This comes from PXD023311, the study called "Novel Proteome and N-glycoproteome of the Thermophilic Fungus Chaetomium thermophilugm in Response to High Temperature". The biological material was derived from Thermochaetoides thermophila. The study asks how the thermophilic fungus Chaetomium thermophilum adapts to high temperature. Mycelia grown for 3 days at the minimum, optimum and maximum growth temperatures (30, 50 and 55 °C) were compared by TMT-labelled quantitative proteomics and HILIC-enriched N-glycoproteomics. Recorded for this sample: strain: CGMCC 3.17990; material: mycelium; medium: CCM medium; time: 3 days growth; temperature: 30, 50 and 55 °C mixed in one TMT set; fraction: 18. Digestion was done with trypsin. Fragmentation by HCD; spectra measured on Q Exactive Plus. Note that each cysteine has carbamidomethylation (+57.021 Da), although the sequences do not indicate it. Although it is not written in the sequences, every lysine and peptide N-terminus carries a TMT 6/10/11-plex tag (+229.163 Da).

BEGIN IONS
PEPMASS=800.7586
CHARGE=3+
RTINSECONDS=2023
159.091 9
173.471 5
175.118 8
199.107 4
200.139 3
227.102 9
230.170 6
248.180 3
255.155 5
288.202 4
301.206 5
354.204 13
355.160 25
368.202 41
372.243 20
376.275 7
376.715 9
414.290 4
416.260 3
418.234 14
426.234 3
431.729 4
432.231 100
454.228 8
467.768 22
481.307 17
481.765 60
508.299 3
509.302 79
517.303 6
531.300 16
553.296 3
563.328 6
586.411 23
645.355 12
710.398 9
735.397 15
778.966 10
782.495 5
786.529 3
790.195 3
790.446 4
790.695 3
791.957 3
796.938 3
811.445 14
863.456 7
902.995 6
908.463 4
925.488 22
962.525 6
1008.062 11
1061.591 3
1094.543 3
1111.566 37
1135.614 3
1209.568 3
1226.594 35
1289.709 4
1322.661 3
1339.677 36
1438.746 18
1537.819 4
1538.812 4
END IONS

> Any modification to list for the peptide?
No reportable modification.

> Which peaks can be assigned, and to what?
y1 +R (175.118), y2 +L (288.202), y3 +Q (416.260), y4 +F (563.328), y5 +F (710.398), y6 +T (811.445), y7 +N (925.488), y8 +W (1111.566), y9 +D (1226.594), y10 +L (1339.677), y11 +V (1438.746), y12 +V (1537.819), b1 +A (301.206), b2 +A (372.243), b3 +H (509.302), b3^2+ (255.155), b5 +PE (735.397), b5^2+ (368.202), b6 +Q (863.456), b6^2+ (432.231), b7 +V (962.525), b7^2+ (481.765), b8 +V (1061.591), b8^2+ (531.300), b10 +LD (1289.709), b10^2+ (645.355), y7-17 (908.463), y8-17 (1094.543), y9-17 (1209.568), y10-17 (1322.661), a3 (481.307), int. PE-28 (199.107), int. PE (227.102), int. PEQ (355.160), int. PEQV (454.228), int. PEQVV (553.296), imm W (159.091), intact tag (230.170), y12 iso1 (1538.812)

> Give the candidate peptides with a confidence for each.
AAHPEQVVLDWNTFFQLR [near certain, 99%]

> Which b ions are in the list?
b1, b2, b3, b5, b6, b7, b8 and b10.

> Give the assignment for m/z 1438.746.
m/z 1438.746 corresponds to y11, i.e. the last 11 residues (VLDWNTFFQLR), charge 1+.

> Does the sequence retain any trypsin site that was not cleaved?
It has none.

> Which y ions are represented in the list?
y1, y2, y3, y4, y5, y6, y7, y8, y9, y10, y11 and y12.